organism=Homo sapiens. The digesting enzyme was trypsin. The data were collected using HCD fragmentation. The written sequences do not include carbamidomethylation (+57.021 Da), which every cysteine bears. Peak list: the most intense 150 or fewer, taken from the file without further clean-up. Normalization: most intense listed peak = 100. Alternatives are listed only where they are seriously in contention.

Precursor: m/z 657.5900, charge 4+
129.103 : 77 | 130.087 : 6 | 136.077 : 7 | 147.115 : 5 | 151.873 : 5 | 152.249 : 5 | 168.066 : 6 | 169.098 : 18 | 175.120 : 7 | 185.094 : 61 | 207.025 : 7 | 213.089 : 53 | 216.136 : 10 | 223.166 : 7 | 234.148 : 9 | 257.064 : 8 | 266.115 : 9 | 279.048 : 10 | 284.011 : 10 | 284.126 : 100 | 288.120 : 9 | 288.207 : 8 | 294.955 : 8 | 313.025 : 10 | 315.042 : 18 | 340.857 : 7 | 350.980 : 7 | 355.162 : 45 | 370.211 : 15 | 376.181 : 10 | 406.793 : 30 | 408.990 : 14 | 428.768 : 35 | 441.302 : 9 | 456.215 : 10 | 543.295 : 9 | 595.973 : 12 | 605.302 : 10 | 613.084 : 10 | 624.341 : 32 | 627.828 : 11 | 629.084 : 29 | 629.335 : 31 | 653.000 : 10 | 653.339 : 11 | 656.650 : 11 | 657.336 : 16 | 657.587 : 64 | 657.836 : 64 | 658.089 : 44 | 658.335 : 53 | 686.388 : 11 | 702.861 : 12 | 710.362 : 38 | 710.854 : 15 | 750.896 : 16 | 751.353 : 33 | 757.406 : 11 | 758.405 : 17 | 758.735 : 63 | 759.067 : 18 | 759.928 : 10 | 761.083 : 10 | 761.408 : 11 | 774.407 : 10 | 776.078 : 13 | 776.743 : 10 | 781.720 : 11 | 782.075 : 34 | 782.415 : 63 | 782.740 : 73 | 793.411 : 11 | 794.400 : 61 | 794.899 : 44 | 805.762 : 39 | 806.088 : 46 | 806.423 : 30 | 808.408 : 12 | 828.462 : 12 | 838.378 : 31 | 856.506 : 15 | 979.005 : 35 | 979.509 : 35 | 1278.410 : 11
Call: DPAATSKPSGKPAPENLKSPSWM[+15.9949]SK 90%
Elemental formula: C114H183N31O38S; Calculated mass: 2626.3061 Da; Mass error: +9.4 ppm; Backbone bonds with an ion: 11 of 24; Protein match: Protein phosphatase Slingshot homolog 1 (SSH1, Q8WYL5)
Peak assignments: y1 at 147.115; y2 at 234.148; y6 at 751.353; y6++ at 376.181; y7 at 838.378; y12++ at 710.362; y14++ at 794.400; y18++ at 979.005; y18+++ at 653.000; y21+++ at 758.405; y22+++ at 782.075; y23+++ at 805.762; b2 at 213.089; b3 at 284.126; b4 at 355.162; b5 at 456.215; y1-H2O at 129.103; y1-NH3 at 130.087; y2-H2O at 216.136; b3-H2O at 266.115; a2 at 185.094; precursor++++ at 657.587; internal-PA at 169.098; internal-KPSG at 370.211; y18+++ iso1 at 653.339; precursor++++ iso1 at 657.836; precursor++++ iso2 at 658.089; precursor++++ iso3 at 658.335; y22+++ iso1 at 782.415; y14++ iso1 at 794.899; y18++ iso1 at 979.509